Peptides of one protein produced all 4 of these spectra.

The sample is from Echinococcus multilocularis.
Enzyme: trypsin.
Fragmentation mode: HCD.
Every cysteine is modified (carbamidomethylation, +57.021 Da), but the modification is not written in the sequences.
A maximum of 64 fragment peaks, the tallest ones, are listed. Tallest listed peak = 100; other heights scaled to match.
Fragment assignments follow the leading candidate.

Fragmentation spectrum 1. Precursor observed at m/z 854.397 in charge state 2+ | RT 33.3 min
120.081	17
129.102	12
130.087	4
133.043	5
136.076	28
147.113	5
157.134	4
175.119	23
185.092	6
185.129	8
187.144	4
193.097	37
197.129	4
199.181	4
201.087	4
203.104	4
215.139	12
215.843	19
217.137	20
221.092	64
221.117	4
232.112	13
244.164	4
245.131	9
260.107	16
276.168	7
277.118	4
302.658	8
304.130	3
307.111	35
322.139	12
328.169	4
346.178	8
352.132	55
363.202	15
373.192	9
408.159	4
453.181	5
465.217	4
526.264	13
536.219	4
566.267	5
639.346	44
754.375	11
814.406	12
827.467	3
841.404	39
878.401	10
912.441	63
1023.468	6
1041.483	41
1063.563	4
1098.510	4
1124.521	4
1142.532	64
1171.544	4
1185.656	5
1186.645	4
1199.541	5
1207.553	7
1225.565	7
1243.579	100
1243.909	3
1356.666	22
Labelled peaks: Y immonium (136.08) | y1 (175.12) | internal-TT-H2O (185.09) | internal-IT-CO (187.14) | a2 (193.10) | internal-IT-H2O (197.13) | internal-EA (201.09) | internal-TT (203.10) | internal-IT (215.14) | internal-MI-CO (217.14) | b2 (221.09) | internal-MI (245.13) | y2 (276.17) | internal-MIT-H2O (328.17) | internal-MIT (346.18) | b3 (352.13) | y3 (363.20) | b4 (465.22) | y4 (526.26) | b5 (566.27) | y5 (639.35) | y6 (754.38) | y7 (841.40) | y8 (912.44) | y9-H2O (1023.47) | y9 (1041.48) | y10-H2O (1124.52) | y10 (1142.53) | y11-H2O (1225.57) | y11 (1243.58) | y12 (1356.67)
Rank 1: GYMITTEASDLYSTR (near certain)

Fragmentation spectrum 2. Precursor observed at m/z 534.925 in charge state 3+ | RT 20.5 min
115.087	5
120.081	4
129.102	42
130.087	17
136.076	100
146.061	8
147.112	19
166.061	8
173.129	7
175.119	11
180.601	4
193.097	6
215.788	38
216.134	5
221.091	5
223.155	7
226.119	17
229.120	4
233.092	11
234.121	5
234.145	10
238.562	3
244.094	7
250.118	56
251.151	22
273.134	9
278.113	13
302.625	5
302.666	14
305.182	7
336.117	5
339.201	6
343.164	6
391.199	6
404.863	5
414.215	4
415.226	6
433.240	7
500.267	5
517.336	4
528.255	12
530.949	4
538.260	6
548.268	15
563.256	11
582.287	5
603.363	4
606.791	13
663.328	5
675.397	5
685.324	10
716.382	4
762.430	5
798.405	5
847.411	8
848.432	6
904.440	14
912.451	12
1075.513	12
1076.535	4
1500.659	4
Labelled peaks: y1-H2O (129.10) | y1-NH3 (130.09) | Y immonium (136.08) | y1 (147.11) | y2-H2O (216.13) | internal-LH-CO (223.16) | y2 (234.15) | internal-DQ (244.09) | a2 (250.12) | internal-LH (251.15) | b2 (278.11) | y3 (305.18) | y6^2 (343.16) | b3 (391.20) | y10^3 (404.86) | internal-YLH (414.22) | y4-H2O (415.23) | y4 (433.24) | b4 (528.26) | y9^2 (538.26) | y5 (548.27) | y10^2 (606.79) | y11^2 (663.33) | y6 (685.32) | y7 (798.41) | y8 (912.45) | y9 (1075.51)
Rank 1: NYLHYNLHDQASK (near certain)

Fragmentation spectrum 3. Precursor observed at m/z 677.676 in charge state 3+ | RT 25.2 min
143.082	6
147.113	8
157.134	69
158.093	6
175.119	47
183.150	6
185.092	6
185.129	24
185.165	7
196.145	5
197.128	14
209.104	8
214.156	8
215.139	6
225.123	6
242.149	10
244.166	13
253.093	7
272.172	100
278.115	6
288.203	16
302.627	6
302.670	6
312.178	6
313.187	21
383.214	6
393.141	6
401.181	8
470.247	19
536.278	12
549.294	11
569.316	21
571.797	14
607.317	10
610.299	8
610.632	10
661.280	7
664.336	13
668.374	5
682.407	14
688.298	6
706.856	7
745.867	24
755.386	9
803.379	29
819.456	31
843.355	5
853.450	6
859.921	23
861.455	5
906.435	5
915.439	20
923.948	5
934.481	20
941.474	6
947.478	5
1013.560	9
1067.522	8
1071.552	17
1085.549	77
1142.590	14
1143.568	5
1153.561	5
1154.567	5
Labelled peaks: internal-AA (143.08) | a2 (157.13) | y1-NH3 (158.09) | y1 (175.12) | b2 (185.13) | internal-AH (209.10) | internal-IQ-CO (214.16) | internal-IQ (242.15) | internal-HD (253.09) | internal-YN (278.12) | y2 (312.18) | b3 (313.19) | y3 (383.21) | internal-DYN (393.14) | y4 (470.25) | y9^2 (536.28) | y5 (569.32) | y10^2 (571.80) | y11^2 (607.32) | y12^2 (664.34) | y6 (682.41) | y13^2 (745.87) | y14^2 (803.38) | y7 (819.46) | y15^2 (859.92) | y16-NH3^2 (915.44) | y16^2 (923.95) | y8 (934.48) | y9 (1071.55) | y10 (1142.59)
Rank 1: AIQLDYNAAHDHLVSAHR (near certain)

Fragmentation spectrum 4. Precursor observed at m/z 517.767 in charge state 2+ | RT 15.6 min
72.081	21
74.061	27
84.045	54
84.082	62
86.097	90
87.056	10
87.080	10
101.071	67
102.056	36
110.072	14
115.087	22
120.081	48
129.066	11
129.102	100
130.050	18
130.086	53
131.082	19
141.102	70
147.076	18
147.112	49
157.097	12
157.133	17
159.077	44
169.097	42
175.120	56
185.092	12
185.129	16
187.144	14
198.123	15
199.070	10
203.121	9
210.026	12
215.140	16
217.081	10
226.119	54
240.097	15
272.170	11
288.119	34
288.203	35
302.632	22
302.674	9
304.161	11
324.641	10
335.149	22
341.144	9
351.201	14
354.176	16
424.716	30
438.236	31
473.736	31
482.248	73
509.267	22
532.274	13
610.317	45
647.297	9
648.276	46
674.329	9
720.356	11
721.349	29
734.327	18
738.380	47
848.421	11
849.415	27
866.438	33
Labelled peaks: T immonium (74.06) | Q-NH3 immonium (84.05) | K-NH3 immonium (84.08) | Q immonium (101.07) | F immonium (120.08) | y1-H2O (129.10) | y1-NH3 (130.09) | a2 (141.10) | y1 (147.11) | b2 (169.10) | y3 (351.20) | internal-PQQ (354.18) | y8-H2O^2 (424.72) | y4 (438.24) | y9-NH3^2 (473.74) | y9^2 (482.25) | y5 (509.27) | y6 (610.32) | y7-H2O (720.36) | y7-NH3 (721.35) | y7 (738.38) | y8-H2O (848.42) | y8-NH3 (849.42) | y8 (866.44)
Rank 1: APQQTASGFK (near certain)

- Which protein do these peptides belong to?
  26S proteasome regulatory subunit RPN3 (EmuJ_000395500, A0A068Y3Q4).

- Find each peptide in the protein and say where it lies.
  NYLHYNLHDQASK (221-233), AIQLDYNAAHDHLVSAHR (261-278), APQQTASGFK (280-289), GYMITTEASDLYSTR (420-434).

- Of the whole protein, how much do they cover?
  56 of 498 residues covered (11%).